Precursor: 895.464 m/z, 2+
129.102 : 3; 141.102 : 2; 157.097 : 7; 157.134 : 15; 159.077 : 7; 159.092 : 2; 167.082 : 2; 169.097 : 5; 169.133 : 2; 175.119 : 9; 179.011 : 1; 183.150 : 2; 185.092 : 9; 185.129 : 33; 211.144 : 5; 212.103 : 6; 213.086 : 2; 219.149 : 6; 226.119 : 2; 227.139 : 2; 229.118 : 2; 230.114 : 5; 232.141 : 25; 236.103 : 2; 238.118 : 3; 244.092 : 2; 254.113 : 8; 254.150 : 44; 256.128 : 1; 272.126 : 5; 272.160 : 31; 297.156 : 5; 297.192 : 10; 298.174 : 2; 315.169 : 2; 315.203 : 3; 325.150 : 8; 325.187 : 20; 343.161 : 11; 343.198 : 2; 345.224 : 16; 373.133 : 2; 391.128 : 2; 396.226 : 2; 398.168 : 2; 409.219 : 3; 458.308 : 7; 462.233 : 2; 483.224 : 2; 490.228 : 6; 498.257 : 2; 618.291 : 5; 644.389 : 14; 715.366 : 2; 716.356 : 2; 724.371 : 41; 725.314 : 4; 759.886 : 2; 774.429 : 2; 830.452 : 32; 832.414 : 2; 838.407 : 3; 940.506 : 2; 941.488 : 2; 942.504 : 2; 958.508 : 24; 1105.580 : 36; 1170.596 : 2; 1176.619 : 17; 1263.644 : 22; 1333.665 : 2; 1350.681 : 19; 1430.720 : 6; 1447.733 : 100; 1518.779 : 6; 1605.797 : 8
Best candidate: LASAPSSAFQGEWLLGR
P(correct): 99%
Molecular formula: C81H124N22O24 | Theoretical neutral mass: 1788.9159 Da | Intensity explained: 87% | Bond coverage: 14 of 16 | Source protein: Lipoprotein (MXAN_0659, Q1DEJ6) | Species: Myxococcus xanthus
Ion assignments: 175.119 [y1+] | 232.141 [y2+] | 345.224 [y3+] | 458.308 [y4+] | 644.389 [y5+] | 830.452 [y7+] | 958.508 [y8+] | 1105.580 [y9+] | 1176.619 [y10+] | 1263.644 [y11+] | 1350.681 [y12+] | 1447.733 [y13+] | 724.371 [y13++] | 1518.779 [y14+] | 759.886 [y14++] | 1605.797 [y15+] | 185.129 [b2+] | 272.160 [b3+] | 343.198 [b4+] | 832.414 [b9+] | 940.506 [y8-H2O+] | 941.488 [y8-NH3+] | 1333.665 [y12-NH3+] | 715.366 [y13-H2O++] | 254.150 [b3-H2O+] | 325.187 [b4-H2O+] | 157.134 [a2+] | 315.203 [a4+] | 141.102 [internal AP-CO] | 157.097 [internal PS-CO] | 159.077 [internal AS] | 167.082 [internal PS-H2O] | 169.097 [internal AP] | 185.092 [internal PS] | 212.103 [internal ASA-H2O] | 230.114 [internal ASA] | 238.118 [internal SAP-H2O] | 254.113 [internal PSS-H2O] | 256.128 [internal SAP] | 272.126 [internal PSS] | 343.161 [internal SAPS] | 490.228 [internal PSSAF] | 618.291 [internal PSSAFQ] | 159.092 [imm W]

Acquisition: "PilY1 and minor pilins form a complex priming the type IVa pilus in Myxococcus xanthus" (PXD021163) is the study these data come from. The sample was obtained from Myxococcus xanthus DK 1622. Experimental condition: strain: DK1622 derivative. The enzyme used for digestion was trypsin. Measured on Q Exactive.